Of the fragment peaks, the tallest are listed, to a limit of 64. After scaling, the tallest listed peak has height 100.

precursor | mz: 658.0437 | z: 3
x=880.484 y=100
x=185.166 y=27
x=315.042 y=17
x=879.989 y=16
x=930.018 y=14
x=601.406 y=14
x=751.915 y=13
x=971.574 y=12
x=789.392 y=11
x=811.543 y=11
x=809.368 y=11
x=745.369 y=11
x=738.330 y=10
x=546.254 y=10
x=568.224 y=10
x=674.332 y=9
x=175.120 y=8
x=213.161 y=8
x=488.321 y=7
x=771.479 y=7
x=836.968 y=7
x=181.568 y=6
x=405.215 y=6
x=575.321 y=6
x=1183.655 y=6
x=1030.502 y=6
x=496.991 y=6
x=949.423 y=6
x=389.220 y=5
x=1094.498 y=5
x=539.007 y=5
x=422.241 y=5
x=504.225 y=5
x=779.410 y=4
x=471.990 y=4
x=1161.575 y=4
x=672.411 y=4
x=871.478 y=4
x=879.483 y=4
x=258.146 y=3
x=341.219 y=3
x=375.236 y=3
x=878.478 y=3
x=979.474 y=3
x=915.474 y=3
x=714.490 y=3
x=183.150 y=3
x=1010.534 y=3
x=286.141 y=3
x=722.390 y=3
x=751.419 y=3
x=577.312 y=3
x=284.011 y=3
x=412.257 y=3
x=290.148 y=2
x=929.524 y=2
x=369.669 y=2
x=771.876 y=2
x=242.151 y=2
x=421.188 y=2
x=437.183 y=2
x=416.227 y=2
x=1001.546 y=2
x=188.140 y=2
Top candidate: LVSK[Carbamyl]YRPNC[Carbamidomethyl]PIILVTR (90%)
Molecular formula: C88H150N26O23S | Calculated monoisotopic mass: 1971.1088 Da | Precursor error: +0.2 ppm | Bonds covered: 11 of 15 | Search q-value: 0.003 | From protein: Pyruvate kinase 1 (CDC19, P00549) | Protein positions: 410-425 | Species: Saccharomyces cerevisiae
Fragment annotation:
x=880.484 y=100 "y14++"
x=185.166 y=27 "a2"
x=315.042 y=17 "unassigned"
x=879.989 y=16 "unassigned"
x=930.018 y=14 "y15++"
x=601.406 y=14 "y5"
x=751.915 y=13 "unassigned"
x=971.574 y=12 "y8"
x=789.392 y=11 "unassigned"
x=811.543 y=11 "y7"
x=809.368 y=11 "unassigned"
x=745.369 y=11 "unassigned"
x=738.330 y=10 "unassigned"
x=546.254 y=10 "unassigned"
x=568.224 y=10 "unassigned"
x=674.332 y=9 "unassigned"
x=175.120 y=8 "y1"
x=213.161 y=8 "b2"
x=488.321 y=7 "y4"
x=771.479 y=7 "unassigned"
x=836.968 y=7 "y13++"
x=181.568 y=6 "unassigned"
x=405.215 y=6 "unassigned"
x=575.321 y=6 "unassigned"
x=1183.655 y=6 "unassigned"
x=1030.502 y=6 "unassigned"
x=496.991 y=6 "unassigned"
x=949.423 y=6 "unassigned"
x=389.220 y=5 "unassigned"
x=1094.498 y=5 "unassigned"
x=539.007 y=5 "unassigned"
x=422.241 y=5 "unassigned"
x=504.225 y=5 "unassigned"
x=779.410 y=4 "unassigned"
x=471.990 y=4 "unassigned"
x=1161.575 y=4 "b9"
x=672.411 y=4 "unassigned"
x=871.478 y=4 "y14-H2O++"
x=879.483 y=4 "unassigned"
x=258.146 y=3 "unassigned"
x=341.219 y=3 "unassigned"
x=375.236 y=3 "y3"
x=878.478 y=3 "unassigned"
x=979.474 y=3 "unassigned"
x=915.474 y=3 "unassigned"
x=714.490 y=3 "y6"
x=183.150 y=3 "unassigned"
x=1010.534 y=3 "unassigned"
x=286.141 y=3 "unassigned"
x=722.390 y=3 "unassigned"
x=751.419 y=3 "y12++"
x=577.312 y=3 "unassigned"
x=284.011 y=3 "unassigned"
x=412.257 y=3 "unassigned"
x=290.148 y=2 "unassigned"
x=929.524 y=2 "unassigned"
x=369.669 y=2 "unassigned"
x=771.876 y=2 "unassigned"
x=242.151 y=2 "unassigned"
x=421.188 y=2 "unassigned"
x=437.183 y=2 "unassigned"
x=416.227 y=2 "unassigned"
x=1001.546 y=2 "b8"
x=188.140 y=2 "unassigned"

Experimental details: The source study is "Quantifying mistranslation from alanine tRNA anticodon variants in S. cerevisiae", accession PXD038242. The sample originates from Saccharomyces cerevisiae. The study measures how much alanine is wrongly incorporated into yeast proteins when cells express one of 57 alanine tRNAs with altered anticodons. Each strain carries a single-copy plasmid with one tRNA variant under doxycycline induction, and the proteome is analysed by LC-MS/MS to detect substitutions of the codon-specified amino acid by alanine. Recorded for this sample: material: cells; medium: medium lacking leucine and uracil. Proteins were digested with trypsin. The peptide ions were fragmented by HCD; the mass spectrometer was Orbitrap Eclipse.